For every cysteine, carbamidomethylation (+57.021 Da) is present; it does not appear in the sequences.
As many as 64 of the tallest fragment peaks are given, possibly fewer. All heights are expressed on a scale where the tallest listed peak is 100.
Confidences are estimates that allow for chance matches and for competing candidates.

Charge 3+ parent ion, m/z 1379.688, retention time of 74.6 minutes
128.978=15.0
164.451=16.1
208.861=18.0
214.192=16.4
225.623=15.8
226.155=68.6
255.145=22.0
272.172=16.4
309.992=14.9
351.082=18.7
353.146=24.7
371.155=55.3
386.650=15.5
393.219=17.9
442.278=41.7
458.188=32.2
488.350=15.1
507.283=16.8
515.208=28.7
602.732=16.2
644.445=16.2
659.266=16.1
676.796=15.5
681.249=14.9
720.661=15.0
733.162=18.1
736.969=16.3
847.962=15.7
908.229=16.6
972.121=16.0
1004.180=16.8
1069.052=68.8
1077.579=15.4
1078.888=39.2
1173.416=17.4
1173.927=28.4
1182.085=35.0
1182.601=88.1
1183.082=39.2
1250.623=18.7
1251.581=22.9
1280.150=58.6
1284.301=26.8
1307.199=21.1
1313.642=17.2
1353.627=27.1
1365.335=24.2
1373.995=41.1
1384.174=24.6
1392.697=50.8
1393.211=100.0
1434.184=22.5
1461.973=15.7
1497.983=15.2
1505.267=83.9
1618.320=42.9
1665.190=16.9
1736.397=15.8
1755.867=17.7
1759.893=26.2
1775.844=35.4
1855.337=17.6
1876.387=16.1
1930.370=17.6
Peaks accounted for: 255.145: y2-NH3; 272.172: y2; 371.155: b4-H2O; 442.278: y4; 458.188: b5-H2O; 515.208: b6-H2O; 659.266: b8-H2O; 1069.052: y20++; 1182.085: y22++; 1183.082: b23-H2O++; 1280.150: y24++; 1353.627: b14; 1373.995: p-NH3+++; 1384.174: y26-NH3++; 1392.697: y26++; 1505.267: y28++
Best candidate: [Acetyl]-SASTSGSGPEPKPQPQPVPEPERGPLSEQVSEAVSEAVPR
Confidence in the match: tentative, 60%
Observed mass: 4136.042 Da

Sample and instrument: Species of origin: Homo sapiens. Experimental condition: clinical group: histologically normal; time: adult; material: testis; extract: basic reversed-phase peptide fractionation; method: basic reversed-phase fractionation, LTQ Orbitrap Elite; fraction: 05. The method of fragmentation was HCD.